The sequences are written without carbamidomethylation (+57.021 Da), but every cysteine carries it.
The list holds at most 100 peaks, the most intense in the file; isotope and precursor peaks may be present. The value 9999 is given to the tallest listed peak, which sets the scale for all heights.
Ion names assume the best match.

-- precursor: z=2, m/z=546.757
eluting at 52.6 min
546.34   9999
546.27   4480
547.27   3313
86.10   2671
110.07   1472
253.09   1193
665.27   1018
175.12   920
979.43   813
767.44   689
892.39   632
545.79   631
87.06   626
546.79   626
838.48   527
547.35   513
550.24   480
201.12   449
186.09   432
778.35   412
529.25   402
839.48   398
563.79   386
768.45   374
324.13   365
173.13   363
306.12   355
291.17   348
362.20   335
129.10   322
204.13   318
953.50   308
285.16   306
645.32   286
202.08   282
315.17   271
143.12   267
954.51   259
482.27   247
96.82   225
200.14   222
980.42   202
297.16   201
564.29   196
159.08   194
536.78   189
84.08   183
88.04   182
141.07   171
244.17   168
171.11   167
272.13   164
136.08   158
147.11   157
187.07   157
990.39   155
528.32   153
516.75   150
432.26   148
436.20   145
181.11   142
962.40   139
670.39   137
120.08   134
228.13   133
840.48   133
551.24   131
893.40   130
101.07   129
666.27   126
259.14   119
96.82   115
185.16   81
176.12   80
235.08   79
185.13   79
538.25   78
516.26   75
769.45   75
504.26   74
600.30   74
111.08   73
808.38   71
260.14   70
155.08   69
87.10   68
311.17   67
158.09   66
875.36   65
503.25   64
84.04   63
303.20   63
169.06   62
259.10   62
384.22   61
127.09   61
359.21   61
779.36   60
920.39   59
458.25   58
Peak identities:
mz,ion
175.12,y1
436.20,y3
550.24,y4
665.27,y5
778.35,y6
892.39,y7
979.43,y8
201.12,b2
315.17,b3
158.09,y1-17
324.13,y5-18^2
962.40,y8-17
297.16,b3-18
173.13,a2
86.10,L/I immonium
87.06,N immonium
88.04,D immonium
87.10,L/I immonium iso1
176.12,y1 iso1
551.24,y4 iso1
666.27,y5 iso1
779.36,y6 iso1
893.40,y7 iso1
980.42,y8 iso1
Sequence: ISNLDNTCR
Confidence in the match: very high
Chemical formula: C42H73N15O17S
Intensity explained: 23%
Cleavages seen: 7 of 8
Observed mass: 1091.499 Da

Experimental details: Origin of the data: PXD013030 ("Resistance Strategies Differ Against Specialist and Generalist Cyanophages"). Recorded for this sample: organism: Synechococcus; treatment: uninfected. Peptides were produced with trypsin as the protease. Acquired on Q Exactive with HCD.